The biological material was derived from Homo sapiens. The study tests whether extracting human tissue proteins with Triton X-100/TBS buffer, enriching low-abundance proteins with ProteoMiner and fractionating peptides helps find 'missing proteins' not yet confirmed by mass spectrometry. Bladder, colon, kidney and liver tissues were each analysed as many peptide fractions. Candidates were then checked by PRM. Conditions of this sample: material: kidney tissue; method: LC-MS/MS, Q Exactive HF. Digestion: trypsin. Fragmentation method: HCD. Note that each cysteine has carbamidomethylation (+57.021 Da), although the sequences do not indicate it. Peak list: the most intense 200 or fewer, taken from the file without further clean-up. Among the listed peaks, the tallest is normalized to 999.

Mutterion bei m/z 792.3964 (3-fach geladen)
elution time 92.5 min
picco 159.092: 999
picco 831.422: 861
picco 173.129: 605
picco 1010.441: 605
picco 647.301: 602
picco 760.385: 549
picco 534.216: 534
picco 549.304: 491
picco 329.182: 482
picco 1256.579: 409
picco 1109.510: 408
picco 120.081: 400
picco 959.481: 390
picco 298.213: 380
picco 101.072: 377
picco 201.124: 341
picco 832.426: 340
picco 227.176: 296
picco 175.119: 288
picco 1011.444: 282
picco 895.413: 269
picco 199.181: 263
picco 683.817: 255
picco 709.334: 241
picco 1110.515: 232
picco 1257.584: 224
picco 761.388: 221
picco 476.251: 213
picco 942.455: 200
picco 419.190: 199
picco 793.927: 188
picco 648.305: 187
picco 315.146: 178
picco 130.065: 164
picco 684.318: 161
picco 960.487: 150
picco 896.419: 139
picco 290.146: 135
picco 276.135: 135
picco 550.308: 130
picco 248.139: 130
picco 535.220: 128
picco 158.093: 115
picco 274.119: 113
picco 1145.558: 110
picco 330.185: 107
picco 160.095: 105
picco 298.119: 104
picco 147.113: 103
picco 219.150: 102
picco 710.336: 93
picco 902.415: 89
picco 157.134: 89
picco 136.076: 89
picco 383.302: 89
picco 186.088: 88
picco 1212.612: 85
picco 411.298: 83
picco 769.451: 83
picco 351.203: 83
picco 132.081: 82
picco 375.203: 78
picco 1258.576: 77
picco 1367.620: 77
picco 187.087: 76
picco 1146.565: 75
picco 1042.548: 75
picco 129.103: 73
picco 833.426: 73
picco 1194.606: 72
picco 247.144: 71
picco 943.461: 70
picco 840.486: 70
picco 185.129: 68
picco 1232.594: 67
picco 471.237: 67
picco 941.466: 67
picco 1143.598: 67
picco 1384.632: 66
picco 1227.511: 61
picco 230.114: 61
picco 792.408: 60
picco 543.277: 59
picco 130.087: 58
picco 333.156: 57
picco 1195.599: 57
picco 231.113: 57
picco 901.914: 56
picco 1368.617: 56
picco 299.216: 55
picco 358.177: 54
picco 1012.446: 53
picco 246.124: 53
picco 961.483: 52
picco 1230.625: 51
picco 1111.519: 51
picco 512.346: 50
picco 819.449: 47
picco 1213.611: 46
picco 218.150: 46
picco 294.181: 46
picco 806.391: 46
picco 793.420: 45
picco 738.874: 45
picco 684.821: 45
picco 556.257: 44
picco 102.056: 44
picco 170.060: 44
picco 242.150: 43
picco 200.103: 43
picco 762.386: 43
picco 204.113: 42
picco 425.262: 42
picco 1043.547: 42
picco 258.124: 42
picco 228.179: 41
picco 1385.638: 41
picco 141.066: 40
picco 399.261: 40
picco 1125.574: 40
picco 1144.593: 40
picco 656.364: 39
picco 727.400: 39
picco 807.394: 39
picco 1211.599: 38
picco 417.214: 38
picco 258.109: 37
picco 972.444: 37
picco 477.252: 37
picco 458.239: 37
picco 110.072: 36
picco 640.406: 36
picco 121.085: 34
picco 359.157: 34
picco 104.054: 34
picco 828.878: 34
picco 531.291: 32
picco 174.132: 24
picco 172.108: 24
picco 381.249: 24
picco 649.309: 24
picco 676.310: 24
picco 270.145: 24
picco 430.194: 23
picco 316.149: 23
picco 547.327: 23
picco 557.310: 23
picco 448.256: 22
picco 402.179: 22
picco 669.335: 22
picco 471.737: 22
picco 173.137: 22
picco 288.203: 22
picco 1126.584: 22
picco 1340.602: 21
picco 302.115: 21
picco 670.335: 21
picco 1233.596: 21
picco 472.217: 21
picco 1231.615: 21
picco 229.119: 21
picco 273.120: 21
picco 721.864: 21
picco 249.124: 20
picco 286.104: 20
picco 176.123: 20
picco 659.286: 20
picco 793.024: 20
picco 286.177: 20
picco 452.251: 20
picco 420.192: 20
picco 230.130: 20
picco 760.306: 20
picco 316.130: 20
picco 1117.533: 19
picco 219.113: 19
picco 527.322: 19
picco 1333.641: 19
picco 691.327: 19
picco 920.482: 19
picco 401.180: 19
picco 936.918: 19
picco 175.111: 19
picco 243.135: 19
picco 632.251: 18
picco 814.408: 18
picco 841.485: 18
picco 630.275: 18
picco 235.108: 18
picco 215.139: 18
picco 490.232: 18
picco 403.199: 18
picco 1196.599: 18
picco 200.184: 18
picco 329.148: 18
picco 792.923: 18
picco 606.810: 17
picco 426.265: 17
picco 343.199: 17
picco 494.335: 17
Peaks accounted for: y1+ at 175.119 | y2+ at 290.146 | y3+ at 419.190 | y4+ at 534.216 | y5+ at 647.301 | y6+ at 760.385 | y7+ at 831.422 | y8+ at 959.481 | y9+ at 1145.558 | y10+ at 1232.594 | y11+ at 1333.641 | b2+ at 227.176 | b3+ at 298.213 | b4+ at 411.298 | b5+ at 512.346 | b6+ at 640.406 | b7+ at 769.451 | b8+ at 840.486 | b10+ at 1042.548 | b11+ at 1143.598 | b12+ at 1230.625 | y1-NH3+ at 158.093 | y2-NH3+ at 273.120 | y3-H2O+ at 401.180 | y5-NH3+ at 630.275 | y5-H2O++ at 315.146 | y8-H2O+ at 941.466 | y8-NH3+ at 942.455 | y8-H2O++ at 471.237 | b5-H2O+ at 494.335 | b11-H2O+ at 1125.574 | b12-H2O+ at 1212.612 | a2+ at 199.181 | a4+ at 383.302 | internal LA-CO at 157.134 | internal QA-CO at 172.108 | internal LA at 185.129 | internal QA at 200.103 | internal ID-CO at 201.124 | internal IT at 215.139 | internal ID at 229.119 | internal TQ at 230.114 | internal SW-CO at 246.124 | internal QE at 258.109 | internal SW at 274.119 | internal AIT at 286.177 | internal QEA at 329.148 | internal ITQ at 343.199 | internal TQE at 359.157 | internal LAIT at 399.261 | internal SWQ at 402.179 | internal TQEA at 430.194 | imm. Q at 101.072 | imm. E at 102.056 | imm. W at 159.092 | imm. W M+1 at 160.095 | y1+ M+1 at 176.123 | a2+ M+1 at 200.184 | b2+ M+1 at 228.179 | b3+ M+1 at 299.216 | y3+ M+1 at 420.192 | y8-H2O++ M+1 at 471.737 | y4+ M+1 at 535.220 | y5+ M+1 at 648.305 | y5+ M+2 at 649.309 | y6+ M+1 at 761.388 | y6+ M+2 at 762.386 | y7+ M+1 at 832.426 | y7+ M+2 at 833.426 | b8+ M+1 at 841.485 | y8-NH3+ M+1 at 943.461 | y8+ M+1 at 960.487 | y8+ M+2 at 961.483 | b10+ M+1 at 1043.547 | b11-H2O+ M+1 at 1126.584 | b11+ M+1 at 1144.593 | y9+ M+1 at 1146.565 | b12-H2O+ M+1 at 1213.611 | y10+ M+1 at 1233.596
Peptide: LLAITQEASDTSWQALIDEDR (99%)
Modifications: none | Molecular formula: C102H163N27O38 | Intensity explained: 50% | Cleavages seen: 18 of 20 | Neutral mass: 2374.167 Da | Order not fixed by the main ion series: S9-D10